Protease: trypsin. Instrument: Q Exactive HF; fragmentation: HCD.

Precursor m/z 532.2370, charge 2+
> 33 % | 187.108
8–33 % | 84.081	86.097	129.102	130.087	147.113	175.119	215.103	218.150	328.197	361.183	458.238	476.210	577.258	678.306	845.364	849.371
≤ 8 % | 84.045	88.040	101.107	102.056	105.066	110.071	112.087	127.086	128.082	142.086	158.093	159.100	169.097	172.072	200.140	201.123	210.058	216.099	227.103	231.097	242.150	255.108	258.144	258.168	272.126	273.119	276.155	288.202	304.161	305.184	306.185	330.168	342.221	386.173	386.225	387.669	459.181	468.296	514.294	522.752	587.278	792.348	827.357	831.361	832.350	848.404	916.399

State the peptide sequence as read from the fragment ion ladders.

The precursor appears at m/z 532.2370 with charge 2+; its neutral mass is 1062.459 Da.

From a start of water plus a proton (19.018), the y ions read from the C-terminal end:
y1 175.119: +156.101 = R
y2 304.161: +129.042 = E
y3 361.183: +57.022 = G
y4 476.210: +115.027 = perhaps D
y5 577.258: +101.048 = T
y6 678.306: +101.048 = T
y7 792.348: +114.042 = N
y8 849.371: +57.023 = G
Delta (MH+ - last y): 214.10 = a gap (could be D + V, in either order)

The b series is read from the N-terminus and starts from a proton (1.007):
b2 215.103: +214.096 = a gap (could be D + V, in either order)
b3 272.126: +57.023 = G

Reading, N- to C-terminus: <214.096>GNTT<115.027>GER (unresolved stretches are given as masses).

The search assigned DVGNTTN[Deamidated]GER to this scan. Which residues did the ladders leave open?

214.096: DV, 214.095 by calculation
115.027: N[Deamidated], 115.027 by calculation
Its calculated mass is 1062.458 Da, and the precursor gives 1062.459.

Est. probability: 99%
Peak assignments: y1 = 175.12, y2 = 304.16, y3 = 361.18, y4 = 476.21, y5 = 577.26, y6 = 678.31, y7 = 792.35, y8 = 849.37, b2 = 215.10, b3 = 272.13, y1-NH3 = 158.09, y4-NH3 = 459.18, y7-H2O(2+) = 387.67, y8-H2O = 831.36, y8-NH3 = 832.35, a1 = 88.04, a2 = 187.11, internal GN = 172.07, internal NT = 216.10, internal GNT-H2O = 255.11, internal GNT = 273.12, imm(E-H2O) = 84.05, imm(E) = 102.06, imm(R-NH3) = 112.09